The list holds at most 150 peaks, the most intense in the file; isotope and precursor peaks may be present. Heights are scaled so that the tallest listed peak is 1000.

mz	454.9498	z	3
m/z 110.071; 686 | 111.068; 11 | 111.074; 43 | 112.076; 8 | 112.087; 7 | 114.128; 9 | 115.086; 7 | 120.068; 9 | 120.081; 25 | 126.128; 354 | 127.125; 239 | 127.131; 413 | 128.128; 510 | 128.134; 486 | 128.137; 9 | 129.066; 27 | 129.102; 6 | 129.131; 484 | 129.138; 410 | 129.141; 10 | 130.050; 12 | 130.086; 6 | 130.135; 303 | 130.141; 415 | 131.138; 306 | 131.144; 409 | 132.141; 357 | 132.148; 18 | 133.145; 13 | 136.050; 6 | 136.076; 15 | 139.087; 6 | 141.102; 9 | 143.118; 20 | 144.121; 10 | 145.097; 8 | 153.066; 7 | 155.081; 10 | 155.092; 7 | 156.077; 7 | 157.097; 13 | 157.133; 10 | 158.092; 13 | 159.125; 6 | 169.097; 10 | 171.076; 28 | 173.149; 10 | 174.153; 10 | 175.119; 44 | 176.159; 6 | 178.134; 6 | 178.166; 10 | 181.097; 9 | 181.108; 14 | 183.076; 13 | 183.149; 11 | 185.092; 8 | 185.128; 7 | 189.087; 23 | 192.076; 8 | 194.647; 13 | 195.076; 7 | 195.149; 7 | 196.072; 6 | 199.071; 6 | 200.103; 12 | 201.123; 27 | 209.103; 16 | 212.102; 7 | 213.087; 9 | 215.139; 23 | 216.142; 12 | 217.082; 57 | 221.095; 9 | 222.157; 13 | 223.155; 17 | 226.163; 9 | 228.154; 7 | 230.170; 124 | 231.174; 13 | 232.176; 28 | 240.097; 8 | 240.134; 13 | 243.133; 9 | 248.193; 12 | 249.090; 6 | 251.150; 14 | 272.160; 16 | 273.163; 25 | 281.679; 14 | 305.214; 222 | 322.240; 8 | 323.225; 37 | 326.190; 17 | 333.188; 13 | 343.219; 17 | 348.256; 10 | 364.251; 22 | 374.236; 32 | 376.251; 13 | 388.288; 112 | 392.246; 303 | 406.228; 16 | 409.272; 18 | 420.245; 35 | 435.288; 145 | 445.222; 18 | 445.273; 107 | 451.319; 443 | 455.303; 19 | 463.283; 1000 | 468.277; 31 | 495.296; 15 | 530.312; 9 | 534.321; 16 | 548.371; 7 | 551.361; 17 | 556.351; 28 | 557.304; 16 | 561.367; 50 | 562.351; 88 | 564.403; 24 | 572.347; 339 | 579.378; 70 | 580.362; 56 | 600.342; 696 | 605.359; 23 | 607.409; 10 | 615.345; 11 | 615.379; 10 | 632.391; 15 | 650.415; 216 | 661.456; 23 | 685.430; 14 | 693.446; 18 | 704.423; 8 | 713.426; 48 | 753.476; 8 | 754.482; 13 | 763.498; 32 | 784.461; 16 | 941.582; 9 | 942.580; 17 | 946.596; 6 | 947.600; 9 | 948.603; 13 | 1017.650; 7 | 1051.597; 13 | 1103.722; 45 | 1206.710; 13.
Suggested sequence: (tmtpro)-SAHIAQK(tmtpro) (99%)
Calculated mass: 1361.8276 Da; Error: -0.0 ppm; Share of listed intensity explained: 84%; Organism: Mus musculus; Measured neutral mass: 1361.828 Da; Residues whose order the peaks leave open: none
Marked peaks:
Imm-H 110.071
Imm-H iso1 111.074
tag reporter 126.128
tag reporter 127.125
tag reporter 127.131
tag reporter 128.128
tag reporter 128.134
tag reporter 128.137
tag reporter 129.131
tag reporter 129.138
tag reporter 129.141
tag reporter 130.135
tag reporter 130.141
tag reporter 131.138
tag reporter 131.144
tag reporter 132.141
tag reporter 132.148
tag reporter 133.145
internal-IA-CO 157.133
internal-AH-CO 181.108
internal-IA 185.128
internal-AQ 200.103
internal-AH 209.103
internal-HI-CO 223.155
y1++ 226.163
internal-HI 251.150
y2-NH3++ 281.679
cleaved tag 305.214
a1+ 364.251
b1+ 392.246
a2+ 435.288
b2-H2O+ 445.273
y1+ 451.319
b2+ 463.283
y2-H2O+ 561.367
y2-NH3+ 562.351
a3+ 572.347
y2+ 579.378
b3+ 600.342
y3+ 650.415
a4+ 685.430
b4+ 713.426
y4+ 763.498
b5+ 784.461

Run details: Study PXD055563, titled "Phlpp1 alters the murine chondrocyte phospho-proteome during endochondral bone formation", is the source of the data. The sample was prepared from Mus musculus. Sample details: material: chondrocytes; extract: total protein (unenriched); fraction: 09. Enzyme: trypsin. Instrument: Orbitrap Fusion Lumos.